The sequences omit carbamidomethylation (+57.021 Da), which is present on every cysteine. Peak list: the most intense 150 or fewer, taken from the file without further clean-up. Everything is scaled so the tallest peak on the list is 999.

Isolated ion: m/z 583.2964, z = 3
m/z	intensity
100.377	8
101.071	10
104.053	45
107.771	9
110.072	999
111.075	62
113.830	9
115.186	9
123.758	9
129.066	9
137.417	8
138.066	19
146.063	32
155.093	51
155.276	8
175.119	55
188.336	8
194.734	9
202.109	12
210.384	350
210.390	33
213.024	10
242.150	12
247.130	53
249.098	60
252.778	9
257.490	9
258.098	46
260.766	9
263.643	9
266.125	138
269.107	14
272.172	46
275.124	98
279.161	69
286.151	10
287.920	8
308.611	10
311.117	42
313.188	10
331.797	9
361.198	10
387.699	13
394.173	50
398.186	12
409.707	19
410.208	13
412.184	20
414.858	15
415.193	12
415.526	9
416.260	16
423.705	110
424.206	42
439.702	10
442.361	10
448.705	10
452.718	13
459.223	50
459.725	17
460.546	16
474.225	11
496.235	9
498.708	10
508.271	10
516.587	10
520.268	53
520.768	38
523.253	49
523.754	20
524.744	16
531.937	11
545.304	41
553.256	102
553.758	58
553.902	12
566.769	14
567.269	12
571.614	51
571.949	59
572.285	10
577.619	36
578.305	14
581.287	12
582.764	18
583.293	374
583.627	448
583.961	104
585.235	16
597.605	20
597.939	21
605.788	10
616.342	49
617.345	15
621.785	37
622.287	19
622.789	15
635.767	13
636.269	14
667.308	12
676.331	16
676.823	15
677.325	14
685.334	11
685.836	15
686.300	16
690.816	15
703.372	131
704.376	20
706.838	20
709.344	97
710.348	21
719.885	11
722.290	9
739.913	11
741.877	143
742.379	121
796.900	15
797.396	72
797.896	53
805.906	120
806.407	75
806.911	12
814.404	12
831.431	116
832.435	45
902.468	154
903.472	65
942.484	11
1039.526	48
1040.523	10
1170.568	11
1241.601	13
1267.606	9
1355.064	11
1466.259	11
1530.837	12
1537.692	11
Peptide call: HQLQAMHAQSAELQR, secure, 99%
Modifications: none
Elemental formula: C72H118N26O23S
Explained intensity: 69%
Measured neutral mass: 1746.867 Da
Peak assignments: 175.119 [y1+]; 416.260 [y3+]; 545.304 [y4+]; 616.342 [y5+]; 703.372 [y6+]; 831.431 [y7+]; 902.468 [y8+]; 1039.526 [y9+]; 520.268 [y9++]; 1170.568 [y10+]; 1241.601 [y11+]; 685.334 [y12++]; 741.877 [y13++]; 805.906 [y14++]; 266.125 [b2+]; 578.305 [b5+]; 709.344 [b6+]; 423.705 [b7++]; 459.223 [b8++]; 523.253 [b9++]; 566.769 [b10++]; 286.151 [y2-NH3+]; 814.404 [y7-NH3+]; 676.331 [y12-H2O++]; 676.823 [y12-NH3++]; 796.900 [y14-H2O++]; 797.396 [y14-NH3++]; 249.098 [b2-NH3+]; 361.198 [b3-H2O+]; 577.619 [prec-NH3+++]; 583.293 [prec+++]; 242.150 [int QL]; 269.107 [int MH]; 313.188 [int LQA]; 101.071 [imm. Q]; 104.053 [imm. M]; 110.072 [imm. H]; 111.075 [imm. H isotope]; 424.206 [b7++ isotope]; 459.725 [b8++ isotope]; 520.768 [y9++ isotope]; 523.754 [b9++ isotope]; 567.269 [b10++ isotope]; 583.627 [prec+++ isotope]; 583.961 [prec+++ 2nd isotope]; 617.345 [y5+ isotope]; 677.325 [y12-NH3++ isotope]; 685.836 [y12++ isotope]; 704.376 [y6+ isotope]; 710.348 [b6+ isotope]; 742.379 [y13++ isotope]; 797.896 [y14-NH3++ isotope]; 806.407 [y14++ isotope]; 806.911 [y14++ 2nd isotope]; 832.435 [y7+ isotope]; 903.472 [y8+ isotope]; 1040.523 [y9+ isotope]

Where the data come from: The analysed material came from Homo sapiens. Precursors were fragmented using HCD.